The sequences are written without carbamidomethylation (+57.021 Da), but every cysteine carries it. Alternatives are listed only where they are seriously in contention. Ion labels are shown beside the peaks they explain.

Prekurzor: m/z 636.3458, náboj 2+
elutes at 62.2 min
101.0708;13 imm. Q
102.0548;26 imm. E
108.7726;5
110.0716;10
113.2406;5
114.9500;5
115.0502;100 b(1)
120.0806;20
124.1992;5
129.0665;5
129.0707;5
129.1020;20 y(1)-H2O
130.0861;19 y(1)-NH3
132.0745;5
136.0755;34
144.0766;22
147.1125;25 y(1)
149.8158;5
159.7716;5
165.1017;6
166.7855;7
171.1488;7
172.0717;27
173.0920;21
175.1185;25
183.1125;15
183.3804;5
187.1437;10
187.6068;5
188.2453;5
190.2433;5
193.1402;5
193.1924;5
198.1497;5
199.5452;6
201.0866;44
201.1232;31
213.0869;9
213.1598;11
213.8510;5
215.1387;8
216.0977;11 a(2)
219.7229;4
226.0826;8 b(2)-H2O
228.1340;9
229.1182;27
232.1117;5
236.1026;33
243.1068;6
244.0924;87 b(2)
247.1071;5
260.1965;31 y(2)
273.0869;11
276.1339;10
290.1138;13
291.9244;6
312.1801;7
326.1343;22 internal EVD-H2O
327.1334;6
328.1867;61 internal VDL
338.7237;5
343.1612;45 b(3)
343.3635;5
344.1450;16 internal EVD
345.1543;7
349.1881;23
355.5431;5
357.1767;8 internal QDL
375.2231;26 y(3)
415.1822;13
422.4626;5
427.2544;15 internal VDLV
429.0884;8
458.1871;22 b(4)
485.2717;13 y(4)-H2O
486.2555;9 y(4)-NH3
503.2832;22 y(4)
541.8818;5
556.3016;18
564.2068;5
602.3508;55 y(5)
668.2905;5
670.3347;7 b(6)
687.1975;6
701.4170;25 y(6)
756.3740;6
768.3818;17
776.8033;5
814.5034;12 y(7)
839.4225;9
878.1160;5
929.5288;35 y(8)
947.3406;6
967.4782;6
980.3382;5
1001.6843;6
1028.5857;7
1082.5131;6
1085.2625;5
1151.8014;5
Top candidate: [+43.0058]-AEVDLVVQDLK, probability 99%
Mods: carbamylation on the N-terminus | Elemental formula: C55H94N14O20 | Calculated monoisotopic mass: 1270.6769 Da | Precursor mass error: +0.1 ppm

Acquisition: The biological source of the sample is Homo sapiens. Conditions of this sample: clinical group: histologically normal; time: adult; material: CD4+ T cells; extract: basic reversed-phase peptide fractionation; method: basic reversed-phase fractionation, LTQ Orbitrap Velos; fraction: 17. For digestion, trypsin was used. Note that fragmentation was by HCD.